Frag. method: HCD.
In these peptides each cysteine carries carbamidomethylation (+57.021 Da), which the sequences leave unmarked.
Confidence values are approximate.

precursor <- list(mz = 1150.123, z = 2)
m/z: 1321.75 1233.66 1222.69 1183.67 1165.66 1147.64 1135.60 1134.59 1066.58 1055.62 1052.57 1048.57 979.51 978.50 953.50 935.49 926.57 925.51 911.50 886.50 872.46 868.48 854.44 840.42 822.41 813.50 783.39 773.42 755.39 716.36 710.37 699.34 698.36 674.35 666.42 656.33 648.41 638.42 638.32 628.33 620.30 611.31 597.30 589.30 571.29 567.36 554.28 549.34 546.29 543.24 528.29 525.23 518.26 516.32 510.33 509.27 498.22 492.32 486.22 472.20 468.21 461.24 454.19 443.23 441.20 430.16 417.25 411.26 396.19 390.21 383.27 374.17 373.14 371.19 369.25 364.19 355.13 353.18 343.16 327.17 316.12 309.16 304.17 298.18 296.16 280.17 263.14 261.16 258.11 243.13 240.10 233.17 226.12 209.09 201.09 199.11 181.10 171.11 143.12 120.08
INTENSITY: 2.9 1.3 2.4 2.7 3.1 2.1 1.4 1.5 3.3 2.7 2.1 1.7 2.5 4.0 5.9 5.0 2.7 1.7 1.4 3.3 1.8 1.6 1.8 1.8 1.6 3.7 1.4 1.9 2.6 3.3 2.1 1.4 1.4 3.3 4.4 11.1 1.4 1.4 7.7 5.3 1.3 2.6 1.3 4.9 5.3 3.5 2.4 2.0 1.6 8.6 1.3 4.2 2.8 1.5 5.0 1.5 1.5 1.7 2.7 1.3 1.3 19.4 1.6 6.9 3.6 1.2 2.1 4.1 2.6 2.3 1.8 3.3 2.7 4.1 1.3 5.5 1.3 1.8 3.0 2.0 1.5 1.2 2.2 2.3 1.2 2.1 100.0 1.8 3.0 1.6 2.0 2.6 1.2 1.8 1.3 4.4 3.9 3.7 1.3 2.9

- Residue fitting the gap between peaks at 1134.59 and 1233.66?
  The gap comes to 99.07. The residue that fits is valine (V), residue mass 99.07.

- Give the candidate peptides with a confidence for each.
  1) GIGDEALPTVLVGVFIEQPTPF (confident, 99%)

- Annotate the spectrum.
  120.08 = imm(F), 143.12 = a2, 171.11 = b2, 181.10 = internal-PT-H2O, 199.11 = internal-PT, 201.09 = internal-EA, 226.12 = internal-QP, 233.17 = internal-FI-CO, 240.10 = internal-EQ-H2O, 243.13 = internal-IE, 258.11 = internal-EQ, 261.16 = internal-FI, 263.14 = y2, 280.17 = internal-PTV-H2O, 296.16 = internal-PTP, 298.18 = internal-PTV, 304.17 = internal-GVF, 309.16 = internal-QPT-H2O, 316.12 = internal-DEA, 327.17 = internal-QPT, 343.16 = b4, 353.18 = internal-IEQ-H2O, 364.19 = y3, 369.25 = internal-VLVG, 371.19 = internal-IEQ, 373.14 = internal-GDEA, 390.21 = internal-FIE, 411.26 = internal-LPTV, 417.25 = internal-GVFI, 443.23 = y4-H2O, 454.19 = b5-H2O, 461.24 = y4, 472.20 = b5, 510.33 = internal-PTVLV, 518.26 = internal-FIEQ, 525.23 = b6-H2O, 543.24 = b6, 567.36 = internal-PTVLVG, 571.29 = y5-H2O, 589.30 = y5, 628.33 = a7, 638.32 = b7-H2O, 656.33 = b7, 935.49 = b10-H2O, 953.50 = b10, 978.50 = y8, 1048.57 = b11-H2O, 1066.58 = b11, 1134.59 = y10, 1147.64 = b12-H2O, 1165.66 = b12, 1233.66 = y11, 1321.75 = b14

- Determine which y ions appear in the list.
  y2, y3, y4, y5, y8, y10 and y11.

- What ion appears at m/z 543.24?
  The peak at m/z 543.24 is assigned to b6, which represents the first 6 residues (GIGDEA), charge 1+.